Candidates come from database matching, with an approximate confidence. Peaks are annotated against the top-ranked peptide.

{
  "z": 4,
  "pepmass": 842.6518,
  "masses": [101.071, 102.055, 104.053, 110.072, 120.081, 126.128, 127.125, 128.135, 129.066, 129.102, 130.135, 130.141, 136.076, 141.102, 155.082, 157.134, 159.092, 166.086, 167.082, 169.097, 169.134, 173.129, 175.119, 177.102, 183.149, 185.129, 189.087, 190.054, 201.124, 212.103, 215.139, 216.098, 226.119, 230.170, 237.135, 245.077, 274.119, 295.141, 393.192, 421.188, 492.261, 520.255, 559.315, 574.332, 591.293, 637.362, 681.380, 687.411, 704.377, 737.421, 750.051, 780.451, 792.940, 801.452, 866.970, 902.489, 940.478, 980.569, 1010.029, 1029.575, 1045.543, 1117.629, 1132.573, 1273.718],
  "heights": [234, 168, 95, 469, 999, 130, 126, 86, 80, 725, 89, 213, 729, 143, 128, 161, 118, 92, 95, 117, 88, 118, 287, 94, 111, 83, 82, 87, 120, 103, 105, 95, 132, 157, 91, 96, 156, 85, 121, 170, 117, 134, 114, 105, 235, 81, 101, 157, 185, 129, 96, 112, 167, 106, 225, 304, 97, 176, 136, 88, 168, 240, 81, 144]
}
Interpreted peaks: 175.12: y(1) +R, 681.38: y(5), 780.45: y(6) +V, 980.57: y(8) +SI, 1117.63: y(9) +H, 559.32: y(9)^2, 1273.72: y(11) +GV, 637.36: y(11)^2, 737.42: y(13)^2 +TV, 801.45: y(14)^2 +Q, 866.97: y(15)^2 +M, 902.49: y(16)^2 +A, 1010.03: y(18)^2 +SQ, 792.94: y(14)-NH3^2, 274.12: b(3)-H3PO4, 421.19: b(4)-H3PO4, 520.26: b(5)-H3PO4, 591.29: b(6)-H3PO4, 704.38: b(7)-H3PO4, 177.10: a(2), 157.13: int(AI-CO), 173.13: int(TV-CO), 185.13: int(AI), 189.09: int(TS), 201.12: int(TV), 215.14: int(IT), 216.10: int(SQ), 237.14: int(VH), 245.08: int(DE), 101.07: imm Q, 102.06: imm E, 104.05: imm M, 110.07: imm H, 120.08: imm F
Candidate sequences: {"GFS(+79.97)FVAITSDDESQAMQTVGVHSIVQQLHR": 0.90}
Modifications: phosphorylation on S3; Monoisotopic mass: 3366.5704 Da; Mass error: +2.3 ppm; Intensity explained: 57%; Taxon: Homo sapiens

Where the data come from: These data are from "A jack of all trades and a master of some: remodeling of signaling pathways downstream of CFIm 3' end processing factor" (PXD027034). The sample analysed here came from Homo sapiens. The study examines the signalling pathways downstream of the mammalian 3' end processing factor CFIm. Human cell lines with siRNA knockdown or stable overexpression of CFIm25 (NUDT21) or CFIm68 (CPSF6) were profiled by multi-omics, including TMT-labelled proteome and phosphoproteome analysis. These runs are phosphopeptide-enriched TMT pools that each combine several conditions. Sample details: material: cultured cells (cell line). Instrument: Q Exactive HF.